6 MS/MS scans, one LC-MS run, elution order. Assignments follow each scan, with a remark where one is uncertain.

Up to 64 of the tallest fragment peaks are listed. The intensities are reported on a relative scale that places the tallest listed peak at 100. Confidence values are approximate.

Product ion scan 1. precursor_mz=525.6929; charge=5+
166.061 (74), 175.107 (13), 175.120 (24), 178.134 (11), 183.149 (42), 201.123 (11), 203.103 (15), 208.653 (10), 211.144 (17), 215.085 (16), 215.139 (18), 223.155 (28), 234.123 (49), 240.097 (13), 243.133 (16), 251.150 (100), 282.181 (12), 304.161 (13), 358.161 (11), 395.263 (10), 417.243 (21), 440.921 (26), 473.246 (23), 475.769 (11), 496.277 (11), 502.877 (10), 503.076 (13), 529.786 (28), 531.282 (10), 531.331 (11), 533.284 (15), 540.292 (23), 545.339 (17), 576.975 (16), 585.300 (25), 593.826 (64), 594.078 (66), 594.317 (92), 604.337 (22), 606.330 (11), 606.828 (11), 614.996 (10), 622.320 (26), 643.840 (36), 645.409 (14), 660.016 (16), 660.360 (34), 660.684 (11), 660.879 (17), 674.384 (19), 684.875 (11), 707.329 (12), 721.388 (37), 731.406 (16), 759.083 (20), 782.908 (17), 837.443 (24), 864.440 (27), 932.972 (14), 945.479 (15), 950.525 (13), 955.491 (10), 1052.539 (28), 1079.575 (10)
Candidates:
  IHPLALLHYEDLKELYEKLER via the M+2 peak (99%)
Cleavages seen: 17 of 20
Protein: Phosphoenolpyruvate synthase (ppsA, O67899)
Measured neutral mass: 2623.428 Da (M+2 peak)
Order not fixed by the main ion series: I1-H2, A5-L6, E10-D11
Assignments:
175.12	y_1
223.16	a_2
251.15	b_2
282.18	int(PLA)
304.16	y_2
358.16	int(EDL)
395.26	int(PLAL)
417.24	y_3
440.92	y_10³⁺
475.77	y_7²⁺
531.28	y_8-H2O²⁺
540.29	y_8²⁺
545.34	y_4
604.34	y_9²⁺
622.32	y_14³⁺
645.41	b_6
660.02	y_15³⁺
660.88	y_10²⁺
674.38	y_5
721.39	y_17³⁺
759.08	y_18³⁺
782.91	y_12²⁺
837.44	y_6
864.44	y_13²⁺
932.97	y_14²⁺
950.53	y_7
1079.58	y_8

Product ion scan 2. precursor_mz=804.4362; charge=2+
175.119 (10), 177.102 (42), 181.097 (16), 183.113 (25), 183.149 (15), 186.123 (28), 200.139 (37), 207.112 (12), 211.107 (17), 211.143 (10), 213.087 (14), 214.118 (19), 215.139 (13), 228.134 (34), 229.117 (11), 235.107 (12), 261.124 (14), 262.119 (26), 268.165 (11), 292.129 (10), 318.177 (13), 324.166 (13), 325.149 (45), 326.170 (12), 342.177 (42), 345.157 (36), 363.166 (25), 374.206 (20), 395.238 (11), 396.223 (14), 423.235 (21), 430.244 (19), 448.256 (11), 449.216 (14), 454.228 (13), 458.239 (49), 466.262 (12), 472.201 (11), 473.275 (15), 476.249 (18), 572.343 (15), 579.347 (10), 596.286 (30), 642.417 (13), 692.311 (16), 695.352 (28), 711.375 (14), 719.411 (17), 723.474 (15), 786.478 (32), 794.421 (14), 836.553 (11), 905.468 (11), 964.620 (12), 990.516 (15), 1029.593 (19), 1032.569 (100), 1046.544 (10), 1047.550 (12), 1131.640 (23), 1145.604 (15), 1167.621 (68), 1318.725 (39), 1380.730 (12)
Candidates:
  QVNVPYIVVFMNK(cam) (40%)
  QVNVPYIVVFM(cam)NK (30%)
  other (30%)
The site of the modification is ambiguous.
Measured neutral mass: 1606.858 Da
Assignments, assuming the first:
186.12	y_1-H2O
200.14	a_2
211.11	b_2-NH3
228.13	b_2
318.18	y_2
324.17	b_3-H2O
325.15	b_3-NH3
342.18	b_3
374.21	int(PYI)
423.24	b_4-H2O
449.22	y_3
473.28	int(VPYI)
572.34	int(PYIVV)
596.29	y_4
695.35	y_5
719.41	int(PYIVVF)
794.42	y_6
1167.62	y_9
1380.73	y_11

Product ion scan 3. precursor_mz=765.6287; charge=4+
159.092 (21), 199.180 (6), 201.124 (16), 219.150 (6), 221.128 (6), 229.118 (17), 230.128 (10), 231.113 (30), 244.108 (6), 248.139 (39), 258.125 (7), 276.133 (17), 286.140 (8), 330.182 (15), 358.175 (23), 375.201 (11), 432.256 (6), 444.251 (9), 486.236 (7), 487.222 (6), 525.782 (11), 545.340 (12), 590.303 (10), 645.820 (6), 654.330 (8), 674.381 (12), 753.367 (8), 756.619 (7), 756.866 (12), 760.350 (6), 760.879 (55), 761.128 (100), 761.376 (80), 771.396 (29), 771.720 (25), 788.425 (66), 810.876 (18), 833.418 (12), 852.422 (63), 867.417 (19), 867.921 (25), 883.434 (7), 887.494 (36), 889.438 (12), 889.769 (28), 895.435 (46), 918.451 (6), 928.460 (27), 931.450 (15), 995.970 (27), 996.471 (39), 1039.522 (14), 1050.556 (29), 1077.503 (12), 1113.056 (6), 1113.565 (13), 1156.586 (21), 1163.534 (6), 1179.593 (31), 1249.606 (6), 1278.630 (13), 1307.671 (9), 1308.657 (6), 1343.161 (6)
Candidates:
  QFVEGWSFGVREDTLQEYVNELREK via the M+1 peak (99%)
Cleavages seen: 17 of 24
Protein: Sulfur oxidation protein SoxB (soxB, O67671)
Measured neutral mass: 3058.486 Da (M+1 peak)
Order not fixed by the main ion series: Q1-F2, G9-R11, E12-L15, E24-K25
Assignments:
159.09	immonium W
201.12	int(VE-CO)
229.12	int(VE)
244.11	int(GW)
248.14	a_2
258.13	b_2-H2O
276.13	b_2
286.14	int(VEG)
358.18	b_3-NH3
375.20	b_3
432.26	y_3
444.25	y_7²⁺
486.24	b_4-H2O
487.22	b_4-NH3
525.78	y_8²⁺
545.34	y_4
590.30	y_9²⁺
645.82	y_10-NH3²⁺
654.33	y_10²⁺
674.38	y_5
760.35	b_13-H2O²⁺
760.88	precursor-H2O⁴⁺
761.13	precursor-NH3⁴⁺
761.38	precursor-NH3⁴⁺ iso1
771.40	y_19³⁺
788.43	y_6
810.88	b_14-H2O²⁺
833.42	y_20³⁺
852.42	y_21³⁺
867.42	b_15-H2O²⁺
867.92	b_15-NH3²⁺
883.43	y_14²⁺
887.49	y_7
895.44	y_22³⁺
928.46	b_23³⁺
931.45	b_16-H2O²⁺
995.97	b_17-H2O²⁺
996.47	b_17-NH3²⁺
1039.52	y_17²⁺
1050.56	y_8
1077.50	b_18-H2O²⁺
1113.06	y_18²⁺
1113.57	y_18²⁺ iso1
1156.59	y_19²⁺
1179.59	y_9
1249.61	y_20²⁺
1307.67	y_10

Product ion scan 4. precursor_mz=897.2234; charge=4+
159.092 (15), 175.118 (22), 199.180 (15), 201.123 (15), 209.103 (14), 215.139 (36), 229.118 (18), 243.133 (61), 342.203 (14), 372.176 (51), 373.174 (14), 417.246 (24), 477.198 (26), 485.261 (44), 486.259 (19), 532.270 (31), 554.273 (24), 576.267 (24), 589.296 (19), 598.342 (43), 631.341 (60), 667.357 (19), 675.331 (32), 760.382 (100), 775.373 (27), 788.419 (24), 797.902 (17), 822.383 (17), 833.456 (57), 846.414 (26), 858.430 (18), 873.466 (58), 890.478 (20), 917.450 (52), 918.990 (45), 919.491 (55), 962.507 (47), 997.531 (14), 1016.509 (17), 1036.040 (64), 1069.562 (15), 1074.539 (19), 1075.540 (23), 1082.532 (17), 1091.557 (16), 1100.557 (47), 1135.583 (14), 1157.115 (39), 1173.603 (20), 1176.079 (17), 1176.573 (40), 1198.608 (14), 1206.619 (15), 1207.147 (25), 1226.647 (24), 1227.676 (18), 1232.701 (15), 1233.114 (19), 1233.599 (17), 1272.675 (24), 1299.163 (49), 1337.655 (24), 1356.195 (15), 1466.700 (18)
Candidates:
  LEELLPYTDVVIEFSGNPTAAVGHAELTTLEKK via the M+1 peak (90%)
Cleavages seen: 13 of 32
Protein: 4-hydroxy-tetrahydrodipicolinate reductase (dapB, O67061)
Measured neutral mass: 3584.864 Da (M+1 peak)
Order not fixed by the main ion series: L1-E2, P6-D9, P18-K33
Assignments:
215.14	a_2
243.13	b_2
342.20	int(VIE)
372.18	b_3
477.20	int(PYTD)
485.26	b_4
576.27	int(PYTDV)
598.34	b_5
675.33	int(PYTDVV)
833.46	y_16²⁺
890.48	y_17²⁺
918.99	y_18²⁺
919.49	y_18²⁺ iso1
962.51	y_19²⁺
1036.04	y_20²⁺
1074.54	b_9
1075.54	b_9 iso1
1091.56	y_21-H2O²⁺
1100.56	y_21²⁺
1157.12	y_22²⁺
1173.60	b_10
1206.62	y_23²⁺
1272.68	b_11

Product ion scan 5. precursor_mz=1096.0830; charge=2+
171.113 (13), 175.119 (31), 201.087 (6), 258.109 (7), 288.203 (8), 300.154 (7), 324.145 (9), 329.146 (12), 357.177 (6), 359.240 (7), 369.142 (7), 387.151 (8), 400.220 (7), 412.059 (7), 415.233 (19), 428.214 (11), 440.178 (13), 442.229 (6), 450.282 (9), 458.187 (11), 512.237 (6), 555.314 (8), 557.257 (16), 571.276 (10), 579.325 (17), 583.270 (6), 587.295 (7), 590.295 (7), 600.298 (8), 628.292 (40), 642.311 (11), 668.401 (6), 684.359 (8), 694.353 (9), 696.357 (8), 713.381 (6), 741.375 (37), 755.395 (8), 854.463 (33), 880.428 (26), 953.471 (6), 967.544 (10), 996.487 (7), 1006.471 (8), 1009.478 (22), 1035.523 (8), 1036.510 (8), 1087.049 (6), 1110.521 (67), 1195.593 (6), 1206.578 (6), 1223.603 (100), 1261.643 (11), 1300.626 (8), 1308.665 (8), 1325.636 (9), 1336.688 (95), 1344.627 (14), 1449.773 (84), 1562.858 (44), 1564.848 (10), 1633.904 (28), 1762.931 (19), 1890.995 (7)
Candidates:
  AVEGAEALLILTEWDEFKR via the M+1 peak (90%)
Cleavages seen: 16 of 18
Protein: UDP-glucose 6-dehydrogenase (nsd, O66443)
Measured neutral mass: 2190.151 Da (M+1 peak)
Order not fixed by the main ion series: A1-V2, F17-K18
Assignments:
171.11	b_2
175.12	y_1
201.09	int(AE)
258.11	int(EGA)
300.15	b_3
329.15	int(GAEA)
357.18	b_4
387.15	int(EGAE)
400.22	a_5
428.21	b_5
450.28	y_3
557.26	b_6
579.33	y_4
600.30	a_7
628.29	b_7
694.35	y_5
713.38	a_8
741.38	b_8
854.46	b_9
880.43	y_6
967.54	b_10
1009.48	y_7
1110.52	y_8
1206.58	y_9-NH3
1223.60	y_9
1336.69	y_10
1449.77	y_11
1562.86	y_12
1633.90	y_13
1762.93	y_14
1891.00	y_16

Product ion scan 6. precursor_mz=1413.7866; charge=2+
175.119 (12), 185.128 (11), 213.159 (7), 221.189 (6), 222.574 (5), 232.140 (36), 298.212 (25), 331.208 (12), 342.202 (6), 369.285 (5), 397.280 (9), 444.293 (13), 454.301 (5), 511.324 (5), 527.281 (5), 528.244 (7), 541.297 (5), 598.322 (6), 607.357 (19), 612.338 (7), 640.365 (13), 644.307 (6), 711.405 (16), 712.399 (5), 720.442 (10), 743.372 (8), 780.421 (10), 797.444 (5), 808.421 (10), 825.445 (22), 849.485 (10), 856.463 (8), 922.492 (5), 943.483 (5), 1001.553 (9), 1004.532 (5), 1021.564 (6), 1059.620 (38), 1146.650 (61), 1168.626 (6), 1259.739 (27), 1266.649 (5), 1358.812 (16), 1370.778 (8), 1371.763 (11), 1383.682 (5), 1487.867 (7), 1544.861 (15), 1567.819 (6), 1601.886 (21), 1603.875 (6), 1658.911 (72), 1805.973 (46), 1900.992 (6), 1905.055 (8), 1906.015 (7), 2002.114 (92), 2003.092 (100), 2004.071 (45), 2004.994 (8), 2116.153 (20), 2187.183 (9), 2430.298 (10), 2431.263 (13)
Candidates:
  ALLVGGEANPVFGGGEVISPIEIYLVGR (90%)
Cleavages seen: 25 of 27
Protein: Probable S-adenosylmethionine synthase (mat, O67275)
Measured neutral mass: 2825.559 Da
Order not fixed by the main ion series: A1-L2, P20-I21
Assignments:
175.12	y_1
185.13	b_2
213.16	int(LV)
232.14	y_2
298.21	b_3
331.21	y_3
342.20	int(EVI)
369.29	a_4
397.28	b_4
444.29	y_4
454.30	b_5
511.32	b_6
607.36	y_5
640.37	b_7
711.41	b_8
720.44	y_6
808.42	b_9-NH3
825.45	b_9
849.49	y_7
922.49	b_10
1001.55	y_19²⁺
1004.53	b_11-NH3
1021.56	b_11
1059.62	y_9
1146.65	y_10
1168.63	b_12
1259.74	y_11
1358.81	y_12
1487.87	y_13
1544.86	y_14
1567.82	b_17
1601.89	y_15
1658.91	y_16
1805.97	y_17
1905.06	y_18
2002.11	y_19
2116.15	y_20
2187.18	y_21
2430.30	y_24

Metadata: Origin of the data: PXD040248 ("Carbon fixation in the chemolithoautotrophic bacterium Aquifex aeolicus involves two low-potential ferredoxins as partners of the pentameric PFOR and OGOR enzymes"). The sample derives from Aquifex aeolicus. The sample: strain: VF5; material: cells; medium: SME mineral medium with H2/CO2 and thiosulfate; time: late exponential phase; extract: soluble fraction. Peptides were produced with trypsin as the protease. The instrument was Q Exactive, and the fragmentation method was HCD.